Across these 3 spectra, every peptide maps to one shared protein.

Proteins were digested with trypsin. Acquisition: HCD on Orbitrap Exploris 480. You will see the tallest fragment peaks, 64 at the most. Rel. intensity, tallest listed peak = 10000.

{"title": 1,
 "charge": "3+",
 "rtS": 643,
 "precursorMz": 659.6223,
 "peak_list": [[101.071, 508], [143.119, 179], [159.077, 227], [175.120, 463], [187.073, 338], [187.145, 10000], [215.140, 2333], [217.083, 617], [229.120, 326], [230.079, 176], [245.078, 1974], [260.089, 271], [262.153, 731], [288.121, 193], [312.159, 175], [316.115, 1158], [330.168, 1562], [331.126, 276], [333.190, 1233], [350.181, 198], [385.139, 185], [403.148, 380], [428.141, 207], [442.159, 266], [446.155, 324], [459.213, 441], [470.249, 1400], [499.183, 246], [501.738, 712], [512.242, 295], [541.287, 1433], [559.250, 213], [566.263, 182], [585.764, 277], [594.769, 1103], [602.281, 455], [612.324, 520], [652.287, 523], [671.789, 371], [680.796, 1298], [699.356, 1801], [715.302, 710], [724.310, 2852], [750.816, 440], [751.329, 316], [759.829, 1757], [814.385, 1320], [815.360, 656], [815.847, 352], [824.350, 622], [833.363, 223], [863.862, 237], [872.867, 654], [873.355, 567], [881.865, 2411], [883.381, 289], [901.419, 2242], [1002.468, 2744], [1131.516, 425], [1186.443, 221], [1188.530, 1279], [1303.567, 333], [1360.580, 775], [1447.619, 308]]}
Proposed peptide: TLDEASGDGETSDSAAHASR
Reliability: 99%
Peak identities: y1 = 175.120, y2 = 262.153, y3 = 333.190, y4 = 470.249, y5 = 541.287, y6 = 612.324, y7 = 699.356, y7++ = 350.181, y8 = 814.385, y9 = 901.419, y10 = 1002.468, y10++ = 501.738, y11 = 1131.516, y11++ = 566.263, y12 = 1188.530, y12++ = 594.769, y13 = 1303.567, y13++ = 652.287, y14 = 1360.580, y14++ = 680.796, y15 = 1447.619, y15++ = 724.310, y16++ = 759.829, y17++ = 824.350, y18++ = 881.865, b2 = 215.140, b3 = 330.168, b4 = 459.213, y12-H2O++ = 585.764, y14-H2O++ = 671.789, y15-H2O++ = 715.302, y16-H2O++ = 750.816, y17-NH3++ = 815.847, y18-H2O++ = 872.867, y18-NH3++ = 873.355, b3-H2O = 312.159, b5-H2O = 512.242, a2 = 187.145, internal AS = 159.077, internal GE = 187.073, internal DE-CO = 217.083, internal LD = 229.120, internal GDG = 230.079, internal DE = 245.078, internal SGD = 260.089, internal EAS = 288.121, internal DEA = 316.115, internal ASGD = 331.126, internal DEAS = 403.148

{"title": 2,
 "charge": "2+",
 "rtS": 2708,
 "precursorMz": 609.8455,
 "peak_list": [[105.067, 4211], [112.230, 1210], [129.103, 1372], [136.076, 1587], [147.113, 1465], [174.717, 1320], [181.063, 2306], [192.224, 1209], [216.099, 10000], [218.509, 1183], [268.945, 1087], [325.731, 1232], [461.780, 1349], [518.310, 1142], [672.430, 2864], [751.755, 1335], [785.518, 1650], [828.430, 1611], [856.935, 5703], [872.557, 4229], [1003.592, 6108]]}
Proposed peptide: SQMSILDALLK
Reliability: 99%
Peak identities: y1 = 147.113, y6 = 672.430, y7 = 785.518, y8 = 872.557, y9 = 1003.592, b2 = 216.099, y1-H2O = 129.103

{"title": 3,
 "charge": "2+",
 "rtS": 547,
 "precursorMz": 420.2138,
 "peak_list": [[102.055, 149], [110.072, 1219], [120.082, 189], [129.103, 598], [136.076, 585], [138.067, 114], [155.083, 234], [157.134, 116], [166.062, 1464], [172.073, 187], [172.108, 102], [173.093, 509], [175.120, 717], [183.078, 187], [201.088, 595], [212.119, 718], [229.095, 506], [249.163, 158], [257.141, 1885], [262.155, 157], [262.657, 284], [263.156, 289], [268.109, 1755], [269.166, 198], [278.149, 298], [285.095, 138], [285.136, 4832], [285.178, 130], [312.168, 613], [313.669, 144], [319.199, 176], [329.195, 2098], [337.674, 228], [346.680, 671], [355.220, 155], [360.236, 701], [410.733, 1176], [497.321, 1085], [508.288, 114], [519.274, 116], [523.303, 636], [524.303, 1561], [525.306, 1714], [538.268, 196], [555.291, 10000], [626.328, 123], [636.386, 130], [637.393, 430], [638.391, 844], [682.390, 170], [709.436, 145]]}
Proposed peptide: FHPEPGR
Reliability: 90%
Peak identities: y1 = 175.120, y3 = 329.195, y5 = 555.291, y5++ = 278.149, y6++ = 346.680, b2 = 285.136, y3-NH3 = 312.168, y5-NH3 = 538.268, y6-H2O++ = 337.674, a2 = 257.141, internal PG = 155.083, immonium E = 102.055, immonium H = 110.072, immonium F = 120.082

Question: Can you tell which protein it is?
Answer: Helicase (C3Y92_03985, A0A4P6HH53, Solidesulfovibrio carbinolicus).

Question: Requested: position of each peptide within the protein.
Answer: TLDEASGDGETSDSAAHASR (105-124), FHPEPGR (152-158), SQMSILDALLK (874-884).

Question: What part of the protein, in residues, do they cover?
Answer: The peptides cover 38 of the 1075 residues, i.e. 4%.